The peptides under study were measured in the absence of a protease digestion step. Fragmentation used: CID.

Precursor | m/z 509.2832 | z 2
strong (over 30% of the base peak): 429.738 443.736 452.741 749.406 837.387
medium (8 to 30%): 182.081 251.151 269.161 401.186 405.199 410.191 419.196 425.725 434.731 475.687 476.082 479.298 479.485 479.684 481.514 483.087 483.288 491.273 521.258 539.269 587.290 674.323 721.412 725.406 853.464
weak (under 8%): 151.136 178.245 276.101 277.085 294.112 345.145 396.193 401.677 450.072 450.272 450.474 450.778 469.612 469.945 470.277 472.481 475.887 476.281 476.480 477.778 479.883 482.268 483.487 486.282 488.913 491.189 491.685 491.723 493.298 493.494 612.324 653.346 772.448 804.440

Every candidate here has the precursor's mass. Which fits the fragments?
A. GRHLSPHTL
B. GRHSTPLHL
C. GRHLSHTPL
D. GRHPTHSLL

B (GRHSTPLHL). Matching b and y ions: 2 for A, 6 for B, 2 for C and 2 for D.

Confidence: 0.99
Marked peaks:
mz,ion
251.15,y2-H2O
269.16,y2
434.73,b8-H2O++
443.74,b8++
479.30,y4
521.26,b5-H2O
539.27,b5
721.41,a7
749.41,b7
804.44,y7